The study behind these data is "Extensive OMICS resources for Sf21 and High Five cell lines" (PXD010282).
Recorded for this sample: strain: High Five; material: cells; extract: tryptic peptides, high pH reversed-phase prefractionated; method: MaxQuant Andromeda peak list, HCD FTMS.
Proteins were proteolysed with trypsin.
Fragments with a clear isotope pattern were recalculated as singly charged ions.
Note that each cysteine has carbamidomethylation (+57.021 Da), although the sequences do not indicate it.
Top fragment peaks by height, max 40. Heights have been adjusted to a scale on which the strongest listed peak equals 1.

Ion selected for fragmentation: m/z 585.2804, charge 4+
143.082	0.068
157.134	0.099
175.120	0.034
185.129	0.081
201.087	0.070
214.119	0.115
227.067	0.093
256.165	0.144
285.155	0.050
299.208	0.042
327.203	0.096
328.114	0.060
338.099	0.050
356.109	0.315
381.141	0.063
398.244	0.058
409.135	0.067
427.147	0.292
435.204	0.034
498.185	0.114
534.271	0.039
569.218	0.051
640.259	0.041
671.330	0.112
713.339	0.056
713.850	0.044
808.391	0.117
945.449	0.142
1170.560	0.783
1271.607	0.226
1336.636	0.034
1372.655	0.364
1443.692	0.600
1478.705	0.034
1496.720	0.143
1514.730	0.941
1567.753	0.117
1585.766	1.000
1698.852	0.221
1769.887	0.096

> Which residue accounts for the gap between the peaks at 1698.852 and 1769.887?
That is a gap of 71.035, so it matches alanine (A) (residue mass 71.037).

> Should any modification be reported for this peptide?
Yes - cyclisation to pyroglutamate on the N-terminus.

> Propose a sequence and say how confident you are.
[Gln->pyro-Glu]-QDEAAAALAAATTPQHHHVMER - confident, 99%

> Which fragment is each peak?
143.082 internal AA, 157.134 internal AL-CO, 175.120 y1, 185.129 internal AL, 201.087 internal EA, 214.119 internal AAA, 227.067 b2, 256.165 internal AAL, 285.155 internal AAAA, 327.203 internal AAAL, 328.114 a3, 338.099 b3-H2O, 356.109 b3, 409.135 b4-H2O, 427.147 b4, 435.204 y3, 498.185 b5, 534.271 y4, 569.218 b6, 640.259 b7, 671.330 y5, 713.339 y12-H2O^2, 808.391 y6, 945.449 y7, 1170.560 y9, 1271.607 y10, 1372.655 y11, 1443.692 y12, 1496.720 y13-H2O, 1514.730 y13, 1567.753 y14-H2O, 1585.766 y14, 1698.852 y15, 1769.887 y16

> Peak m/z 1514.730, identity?
That's y13 at m/z 1514.730, in other words the last 13 residues (AATTPQHHHVMER), charge 1+.